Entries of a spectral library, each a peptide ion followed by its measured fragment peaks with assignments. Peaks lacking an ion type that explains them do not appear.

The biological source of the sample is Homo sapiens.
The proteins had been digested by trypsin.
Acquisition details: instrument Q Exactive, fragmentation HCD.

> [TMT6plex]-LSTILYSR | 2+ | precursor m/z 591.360
(136.076,36) [Imm-Y]
(158.093,14) [y1-NH3]
(175.119,44) [y1]
(230.171,100) [whole tag]
(245.125,12) [y2-NH3]
(262.151,9) [y2]
(315.260,18) [a1]
(343.255,22) [b1]
(408.188,9) [y3-NH3]
(430.286,15) [b2]
(513.327,9) [b3-H2O]
(531.333,35) [b3]
(582.354,11) [precursor-H2O²⁺]
(616.425,9) [a4]
(626.411,9) [b4-H2O]
(644.418,51) [b4]
(752.433,4) [y6]
(757.504,32) [b5]
(839.465,19) [y7]
Conf.: 99%